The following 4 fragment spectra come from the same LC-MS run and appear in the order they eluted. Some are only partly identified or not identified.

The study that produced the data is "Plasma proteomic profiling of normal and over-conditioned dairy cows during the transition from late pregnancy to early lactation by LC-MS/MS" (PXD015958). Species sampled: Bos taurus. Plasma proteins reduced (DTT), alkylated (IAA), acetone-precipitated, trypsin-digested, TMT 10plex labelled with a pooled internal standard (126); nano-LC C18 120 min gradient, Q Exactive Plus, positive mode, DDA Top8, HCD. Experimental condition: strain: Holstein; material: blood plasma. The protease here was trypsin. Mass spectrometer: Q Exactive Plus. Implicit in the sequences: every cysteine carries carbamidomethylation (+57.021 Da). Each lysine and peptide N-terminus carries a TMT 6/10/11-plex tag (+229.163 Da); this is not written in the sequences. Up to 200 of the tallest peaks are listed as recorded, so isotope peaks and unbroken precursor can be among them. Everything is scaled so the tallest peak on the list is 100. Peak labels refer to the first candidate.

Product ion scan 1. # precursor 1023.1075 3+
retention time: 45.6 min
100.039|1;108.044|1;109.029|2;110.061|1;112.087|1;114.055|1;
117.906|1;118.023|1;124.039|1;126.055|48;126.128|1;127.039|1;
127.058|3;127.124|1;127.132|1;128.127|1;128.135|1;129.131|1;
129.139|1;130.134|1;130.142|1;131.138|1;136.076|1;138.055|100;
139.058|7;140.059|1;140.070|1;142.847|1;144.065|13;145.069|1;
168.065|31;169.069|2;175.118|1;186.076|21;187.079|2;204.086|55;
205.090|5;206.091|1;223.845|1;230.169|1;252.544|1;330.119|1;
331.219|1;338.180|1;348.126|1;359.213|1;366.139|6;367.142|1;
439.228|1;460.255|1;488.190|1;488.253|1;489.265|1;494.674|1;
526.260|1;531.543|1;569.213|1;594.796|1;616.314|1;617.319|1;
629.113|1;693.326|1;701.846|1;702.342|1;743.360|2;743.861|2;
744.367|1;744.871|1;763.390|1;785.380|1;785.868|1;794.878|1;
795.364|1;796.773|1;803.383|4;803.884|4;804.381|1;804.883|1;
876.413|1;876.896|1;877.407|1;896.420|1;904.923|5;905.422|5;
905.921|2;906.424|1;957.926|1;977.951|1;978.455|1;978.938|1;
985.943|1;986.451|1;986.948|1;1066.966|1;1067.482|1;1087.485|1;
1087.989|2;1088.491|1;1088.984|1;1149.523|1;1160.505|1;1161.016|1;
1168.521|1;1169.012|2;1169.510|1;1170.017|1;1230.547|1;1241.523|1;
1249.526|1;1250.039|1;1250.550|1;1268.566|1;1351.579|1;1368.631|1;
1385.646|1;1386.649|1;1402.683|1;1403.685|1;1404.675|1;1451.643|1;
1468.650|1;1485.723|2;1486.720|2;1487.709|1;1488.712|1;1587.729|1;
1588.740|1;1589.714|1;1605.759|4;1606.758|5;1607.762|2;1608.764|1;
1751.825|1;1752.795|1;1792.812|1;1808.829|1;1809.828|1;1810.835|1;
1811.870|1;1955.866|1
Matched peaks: none made
Top hit: none found

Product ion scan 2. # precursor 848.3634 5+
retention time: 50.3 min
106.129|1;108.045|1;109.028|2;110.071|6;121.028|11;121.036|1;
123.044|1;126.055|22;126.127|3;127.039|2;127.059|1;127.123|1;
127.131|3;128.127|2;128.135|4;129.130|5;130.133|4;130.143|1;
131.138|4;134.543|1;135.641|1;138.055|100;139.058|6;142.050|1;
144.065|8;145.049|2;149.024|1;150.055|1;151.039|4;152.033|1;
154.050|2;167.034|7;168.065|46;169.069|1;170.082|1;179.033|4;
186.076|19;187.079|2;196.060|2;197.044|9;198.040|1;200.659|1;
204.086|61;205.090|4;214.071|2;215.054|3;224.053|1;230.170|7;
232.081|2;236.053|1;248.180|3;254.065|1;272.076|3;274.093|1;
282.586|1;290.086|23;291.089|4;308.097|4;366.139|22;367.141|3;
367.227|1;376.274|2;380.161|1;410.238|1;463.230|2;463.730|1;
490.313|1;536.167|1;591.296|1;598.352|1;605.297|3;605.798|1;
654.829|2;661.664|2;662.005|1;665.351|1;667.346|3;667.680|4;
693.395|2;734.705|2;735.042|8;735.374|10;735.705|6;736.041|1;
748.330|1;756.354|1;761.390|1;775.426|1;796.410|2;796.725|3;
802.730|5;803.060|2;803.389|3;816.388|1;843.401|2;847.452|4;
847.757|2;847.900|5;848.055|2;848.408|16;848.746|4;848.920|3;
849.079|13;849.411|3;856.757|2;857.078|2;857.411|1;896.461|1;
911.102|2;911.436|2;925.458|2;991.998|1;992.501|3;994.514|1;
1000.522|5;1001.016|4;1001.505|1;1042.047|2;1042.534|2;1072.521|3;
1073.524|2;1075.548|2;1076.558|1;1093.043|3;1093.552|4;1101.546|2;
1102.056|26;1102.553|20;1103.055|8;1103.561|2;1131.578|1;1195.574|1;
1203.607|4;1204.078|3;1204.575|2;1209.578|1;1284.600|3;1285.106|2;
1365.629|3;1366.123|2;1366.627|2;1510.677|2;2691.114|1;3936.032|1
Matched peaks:
376.274  y1
490.313  y2
367.227  b1
796.410  b5
925.458  b6
463.230  b6^2+
1072.521  b7
1209.578  b8
605.297  b8^2+
654.829  b9^2+
138.055  oxonium HexNAc fragment
144.065  oxonium HexNAc fragment
168.065  oxonium HexNAc-2H2O
186.076  oxonium HexNAc-H2O
204.086  oxonium HexNAc
290.086  oxonium NeuGc-H2O
308.097  oxonium NeuGc
366.139  oxonium HexHexNAc
667.346  Y0^3+
735.042  Y1^3+
802.730  Y2^3+
1102.056  Y1^2+
1365.629  Y4^2+
110.071  immonium H
230.170  whole tag
126.127  reporter
127.123  reporter
127.131  reporter
128.127  reporter
128.135  reporter
129.130  reporter
130.133  reporter
130.143  reporter
131.138  reporter
139.058  oxonium HexNAc fragment isotope
169.069  oxonium HexNAc-2H2O isotope
187.079  oxonium HexNAc-H2O isotope
205.090  oxonium HexNAc isotope
291.089  oxonium NeuGc-H2O isotope
367.141  oxonium HexHexNAc isotope
463.730  b6^2+ isotope
605.798  b8^2+ isotope
667.680  Y0^3+ isotope
735.374  Y1^3+ isotope
735.705  Y1^3+ 2nd isotope
736.041  Y1^3+ 3rd isotope
803.060  Y2^3+ isotope
803.389  Y2^3+ 2nd isotope
1073.524  b7 isotope
1102.553  Y1^2+ isotope
1103.055  Y1^2+ 2nd isotope
1103.561  Y1^2+ 3rd isotope
1366.123  Y4^2+ isotope
1366.627  Y4^2+ 2nd isotope
Top hit: HTEQAEFHVSDN[Glycan:HexNAc4Hex5NeuGc2]K selected as M+1 (confidence 90%)

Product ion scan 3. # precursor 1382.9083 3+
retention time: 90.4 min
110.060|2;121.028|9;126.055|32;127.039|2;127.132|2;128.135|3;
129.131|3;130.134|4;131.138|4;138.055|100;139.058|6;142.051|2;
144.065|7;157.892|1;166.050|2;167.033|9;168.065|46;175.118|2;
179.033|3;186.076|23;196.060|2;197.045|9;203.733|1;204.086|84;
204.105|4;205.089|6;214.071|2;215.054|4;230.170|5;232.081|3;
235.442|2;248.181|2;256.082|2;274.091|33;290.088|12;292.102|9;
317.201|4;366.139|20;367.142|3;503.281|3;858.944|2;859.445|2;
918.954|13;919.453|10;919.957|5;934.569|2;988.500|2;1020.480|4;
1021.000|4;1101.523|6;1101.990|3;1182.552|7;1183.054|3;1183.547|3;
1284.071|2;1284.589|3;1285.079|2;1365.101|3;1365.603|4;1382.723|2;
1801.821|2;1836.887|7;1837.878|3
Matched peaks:
175.118  y1
317.201  b1
503.281  b2
1101.523  b8
138.055  oxonium HexNAc fragment
144.065  oxonium HexNAc fragment
168.065  oxonium HexNAc-2H2O
186.076  oxonium HexNAc-H2O
204.086  oxonium HexNAc
274.091  oxonium NeuAc-H2O
292.102  oxonium NeuAc
366.139  oxonium HexHexNAc
918.954  Y1^2+
1020.480  Y2^2+
1182.552  Y4^2+
1836.887  Y1
230.170  whole tag
127.132  reporter
128.135  reporter
129.131  reporter
130.134  reporter
131.138  reporter
139.058  oxonium HexNAc fragment isotope
205.089  oxonium HexNAc isotope
367.142  oxonium HexHexNAc isotope
919.453  Y1^2+ isotope
919.957  Y1^2+ 2nd isotope
1183.054  Y4^2+ isotope
1183.547  Y4^2+ 2nd isotope
1837.878  Y1 isotope
Top hit: SWPAVGNCSSAIR carrying about 2513 Da of N-glycan of unsettled composition (confidence 90%)

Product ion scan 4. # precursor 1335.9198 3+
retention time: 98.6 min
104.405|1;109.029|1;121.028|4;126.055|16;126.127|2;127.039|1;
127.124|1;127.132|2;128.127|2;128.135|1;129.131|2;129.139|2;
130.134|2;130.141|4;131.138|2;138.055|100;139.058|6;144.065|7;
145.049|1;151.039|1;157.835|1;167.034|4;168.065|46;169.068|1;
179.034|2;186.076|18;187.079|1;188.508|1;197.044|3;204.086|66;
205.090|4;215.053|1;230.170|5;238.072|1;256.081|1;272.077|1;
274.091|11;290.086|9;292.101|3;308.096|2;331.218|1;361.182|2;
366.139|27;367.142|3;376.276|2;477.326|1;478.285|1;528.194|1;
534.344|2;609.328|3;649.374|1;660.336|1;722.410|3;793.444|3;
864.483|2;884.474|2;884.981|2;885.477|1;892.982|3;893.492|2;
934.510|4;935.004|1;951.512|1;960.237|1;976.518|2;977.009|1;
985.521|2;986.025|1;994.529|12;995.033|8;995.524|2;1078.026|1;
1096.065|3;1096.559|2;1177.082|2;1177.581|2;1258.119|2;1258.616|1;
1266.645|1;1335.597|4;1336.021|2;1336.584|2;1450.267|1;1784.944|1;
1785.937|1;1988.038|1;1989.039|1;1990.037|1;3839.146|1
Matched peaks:
376.276  y1
477.326  y2
534.344  y3
478.285  b2
609.328  b3
722.410  b4
793.444  b5
864.483  b6
951.512  b7
138.055  oxonium HexNAc fragment
144.065  oxonium HexNAc fragment
168.065  oxonium HexNAc-2H2O
186.076  oxonium HexNAc-H2O
204.086  oxonium HexNAc
274.091  oxonium NeuAc-H2O
290.086  oxonium NeuGc-H2O
292.101  oxonium NeuAc
308.096  oxonium NeuGc
366.139  oxonium HexHexNAc
892.982  Y0^2+
994.529  Y1^2+
1096.065  Y2^2+
1177.082  Y3^2+
1258.119  Y4^2+
1988.038  Y1
230.170  whole tag
126.127  reporter
127.124  reporter
127.132  reporter
128.127  reporter
128.135  reporter
129.131  reporter
129.139  reporter
130.134  reporter
130.141  reporter
131.138  reporter
139.058  oxonium HexNAc fragment isotope
169.068  oxonium HexNAc-2H2O isotope
187.079  oxonium HexNAc-H2O isotope
205.090  oxonium HexNAc isotope
367.142  oxonium HexHexNAc isotope
995.033  Y1^2+ isotope
1096.559  Y2^2+ isotope
1177.581  Y3^2+ isotope
1258.616  Y4^2+ isotope
1989.039  Y1 isotope
1990.037  Y1 2nd isotope
Top hit: TFMLAASWN[Glycan:HexNAc4Hex5NeuAc1NeuGc1]GTK (confidence 90%)